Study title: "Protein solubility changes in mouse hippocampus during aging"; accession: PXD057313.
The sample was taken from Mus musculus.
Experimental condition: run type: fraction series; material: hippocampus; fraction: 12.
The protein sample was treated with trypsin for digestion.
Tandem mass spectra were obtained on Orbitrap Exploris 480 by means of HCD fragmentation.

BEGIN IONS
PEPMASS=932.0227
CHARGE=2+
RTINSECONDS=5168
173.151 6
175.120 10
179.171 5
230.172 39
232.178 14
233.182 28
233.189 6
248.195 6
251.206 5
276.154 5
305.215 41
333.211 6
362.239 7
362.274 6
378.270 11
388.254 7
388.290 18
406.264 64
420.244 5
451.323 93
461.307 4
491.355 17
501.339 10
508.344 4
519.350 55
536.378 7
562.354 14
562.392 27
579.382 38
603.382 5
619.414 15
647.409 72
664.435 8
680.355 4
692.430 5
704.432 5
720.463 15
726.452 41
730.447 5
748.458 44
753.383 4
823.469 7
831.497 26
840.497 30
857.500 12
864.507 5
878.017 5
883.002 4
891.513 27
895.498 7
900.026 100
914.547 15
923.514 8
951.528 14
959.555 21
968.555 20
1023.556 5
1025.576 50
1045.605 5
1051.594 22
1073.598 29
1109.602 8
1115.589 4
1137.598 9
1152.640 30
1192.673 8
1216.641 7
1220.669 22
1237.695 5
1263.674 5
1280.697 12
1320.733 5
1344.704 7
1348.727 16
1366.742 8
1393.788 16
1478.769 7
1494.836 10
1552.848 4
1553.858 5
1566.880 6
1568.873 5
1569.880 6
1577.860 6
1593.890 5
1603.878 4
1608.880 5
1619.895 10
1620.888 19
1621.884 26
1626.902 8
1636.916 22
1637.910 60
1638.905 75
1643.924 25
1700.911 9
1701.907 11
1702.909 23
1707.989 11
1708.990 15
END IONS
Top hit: (tmtpro)-TLQTM(ox)QNFQK(tmtpro) (99%)
Mods: a TMTpro tag on the N-terminus, oxidation on M5 and a TMTpro tag on K10
Elemental formula: C69[13C]14H137N17[15N]4O24S
Calculated monoisotopic mass: 1862.0217 Da
Mass error: +4.9 ppm
Matched intensity: 55%
What each peak is: p-CH4SO²⁺ (900.026), y1 (451.323), b3 (647.409), b1 (406.264), b2 (519.350), b4 (748.458), y3 (726.452), intact tag (305.215), y2 (579.382), y4 (840.497), y7-CH4SO (1152.640), b7-CH4SO (1073.598), b5-CH4SO (831.497), b8-CH4SO (1220.669), y6-CH4SO (1051.594), b6-CH4SO (959.555), y5 (968.555), a2 (491.355), b9-CH4SO (1348.727), y9-CH4SO (1393.788), a3 (619.414), a4 (720.463), y5-NH3 (951.528), y2-NH3 (562.354), y8-CH4SO (1280.697), a1 (378.270), b2-H2O (501.339), b7 (1137.598), p-NH3²⁺ (923.514), a7 (1109.602), y4-NH3 (823.469), b5 (895.498), y8 (1344.704), y7 (1216.641), b6 (1023.556), b4-H2O (730.447), y6 (1115.589)